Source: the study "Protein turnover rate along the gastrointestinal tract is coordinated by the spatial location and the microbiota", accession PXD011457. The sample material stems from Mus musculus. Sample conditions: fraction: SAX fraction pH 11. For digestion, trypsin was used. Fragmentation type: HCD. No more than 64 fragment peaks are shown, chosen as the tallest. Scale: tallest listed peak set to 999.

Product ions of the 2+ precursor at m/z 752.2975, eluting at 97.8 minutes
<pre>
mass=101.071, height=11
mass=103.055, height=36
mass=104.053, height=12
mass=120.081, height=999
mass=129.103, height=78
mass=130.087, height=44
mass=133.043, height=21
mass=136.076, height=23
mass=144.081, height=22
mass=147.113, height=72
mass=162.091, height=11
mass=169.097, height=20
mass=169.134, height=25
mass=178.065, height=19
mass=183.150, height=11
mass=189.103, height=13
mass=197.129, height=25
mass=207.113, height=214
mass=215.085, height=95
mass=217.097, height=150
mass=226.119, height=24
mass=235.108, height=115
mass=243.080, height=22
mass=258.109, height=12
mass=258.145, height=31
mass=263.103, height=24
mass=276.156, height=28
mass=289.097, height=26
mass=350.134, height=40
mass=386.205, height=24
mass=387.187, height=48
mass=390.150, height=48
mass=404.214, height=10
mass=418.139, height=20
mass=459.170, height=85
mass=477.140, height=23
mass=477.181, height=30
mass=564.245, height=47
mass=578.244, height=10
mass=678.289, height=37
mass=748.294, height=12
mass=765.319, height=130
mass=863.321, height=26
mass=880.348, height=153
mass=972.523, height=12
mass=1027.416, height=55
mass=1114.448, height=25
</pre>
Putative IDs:
* C[+39.9949]VFSFDSNC[+57.0215]QEK (confidence 75%)
* other (confidence 25%)
Explained peaks:
<pre>
mass=101.071, height=11 imm(Q)
mass=103.055, height=36 none
mass=104.053, height=12 none
mass=120.081, height=999 imm(F)
mass=129.103, height=78 y1-H2O
mass=130.087, height=44 y1-NH3
mass=133.043, height=21 imm(C(cam))
mass=136.076, height=23 none
mass=144.081, height=22 none
mass=147.113, height=72 y1
mass=162.091, height=11 none
mass=169.097, height=20 none
mass=169.134, height=25 none
mass=178.065, height=19 none
mass=183.150, height=11 none
mass=189.103, height=13 none
mass=197.129, height=25 none
mass=207.113, height=214 int. FS-CO
mass=215.085, height=95 a2
mass=217.097, height=150 int. FS-H2O
mass=226.119, height=24 none
mass=235.108, height=115 int. FS
mass=243.080, height=22 b2
mass=258.109, height=12 int. QE
mass=258.145, height=31 y2-H2O
mass=263.103, height=24 int. FD
mass=276.156, height=28 y2
mass=289.097, height=26 int. C[+57.0215]Q
mass=350.134, height=40 int. SFD
mass=386.205, height=24 y3-H2O
mass=387.187, height=48 y3-NH3
mass=390.150, height=48 b3
mass=404.214, height=10 y3
mass=418.139, height=20 int. C[+57.0215]QE
mass=459.170, height=85 b4-H2O
mass=477.140, height=23 int. DSNC[+57.0215]
mass=477.181, height=30 b4
mass=564.245, height=47 y4
mass=578.244, height=10 none
mass=678.289, height=37 y5
mass=748.294, height=12 y6-NH3
mass=765.319, height=130 y6
mass=863.321, height=26 y7-NH3
mass=880.348, height=153 y7
mass=972.523, height=12 none
mass=1027.416, height=55 y8
mass=1114.448, height=25 y9
</pre>